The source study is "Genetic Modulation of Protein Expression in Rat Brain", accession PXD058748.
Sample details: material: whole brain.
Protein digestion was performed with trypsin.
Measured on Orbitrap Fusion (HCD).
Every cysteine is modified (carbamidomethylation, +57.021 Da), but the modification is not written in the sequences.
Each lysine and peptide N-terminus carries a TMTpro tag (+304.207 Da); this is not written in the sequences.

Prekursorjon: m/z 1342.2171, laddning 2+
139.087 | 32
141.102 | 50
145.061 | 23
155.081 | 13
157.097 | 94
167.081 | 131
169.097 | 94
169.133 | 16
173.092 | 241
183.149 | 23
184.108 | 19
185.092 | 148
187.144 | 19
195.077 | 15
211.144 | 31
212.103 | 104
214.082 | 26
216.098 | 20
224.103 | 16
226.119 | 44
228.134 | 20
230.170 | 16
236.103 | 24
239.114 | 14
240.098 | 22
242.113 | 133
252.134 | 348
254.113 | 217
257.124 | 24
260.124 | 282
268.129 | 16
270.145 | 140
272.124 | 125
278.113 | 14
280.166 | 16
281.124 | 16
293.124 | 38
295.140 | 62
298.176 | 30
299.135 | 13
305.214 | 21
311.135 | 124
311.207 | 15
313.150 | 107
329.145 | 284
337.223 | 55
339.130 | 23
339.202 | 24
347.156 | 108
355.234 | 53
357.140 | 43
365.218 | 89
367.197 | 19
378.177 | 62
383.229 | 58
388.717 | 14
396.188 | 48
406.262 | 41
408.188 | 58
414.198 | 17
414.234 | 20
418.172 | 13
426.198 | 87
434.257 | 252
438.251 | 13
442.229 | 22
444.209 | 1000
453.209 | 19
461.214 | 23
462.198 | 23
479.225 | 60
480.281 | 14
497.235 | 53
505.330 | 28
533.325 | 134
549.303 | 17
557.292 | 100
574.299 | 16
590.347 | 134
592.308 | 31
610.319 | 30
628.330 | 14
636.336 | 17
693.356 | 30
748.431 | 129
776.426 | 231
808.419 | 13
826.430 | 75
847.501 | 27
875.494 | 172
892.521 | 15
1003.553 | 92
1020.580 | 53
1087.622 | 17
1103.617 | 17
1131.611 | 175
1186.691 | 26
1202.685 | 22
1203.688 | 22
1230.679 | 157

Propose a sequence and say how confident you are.
EVGWVQQVPNTTTLPATLPSSGP [0.99]

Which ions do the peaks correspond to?
y2 (173.09), y3 (260.12), y4 (347.16), y5 (444.21), y6 (557.29), y9 (826.43), b1 (434.26), b2 (533.33), b3 (590.35), b4 (776.43), b5 (875.49), b6 (1003.55), b7 (1131.61), b8 (1230.68), y2-H2O (155.08), y3-H2O (242.11), y4-H2O (329.15), y5-H2O (426.20), y9-H2O (808.42), a1 (406.26), a2 (505.33), a4 (748.43), a5 (847.50), a7 (1103.62), a8 (1202.69), int(PA-CO) (141.10), int(SG) (145.06), int(VG) (157.10), int(PS-H2O) (167.08), int(PA) (169.10), int(LP-CO) (183.15), int(PN-CO) (184.11), int(PS) (185.09), int(LP) (211.14), int(PN) (212.10), int(NT) (216.10), int(VQ) (228.13), int(PAT-H2O) (252.13), int(PSS-H2O) (254.11), int(QQ) (257.12), int(PAT) (270.15), int(PSS) (272.12), int(LPS-H2O) (280.17), int(PNT-H2O) (295.14), int(LPS) (298.18), int(PNT) (313.15), int(TLPA) (383.23), int(PNTT) (414.20), int(PATLP) (480.28), int(PNTTTL) (628.33), cleaved tag (305.21), a8 iso1 (1203.69)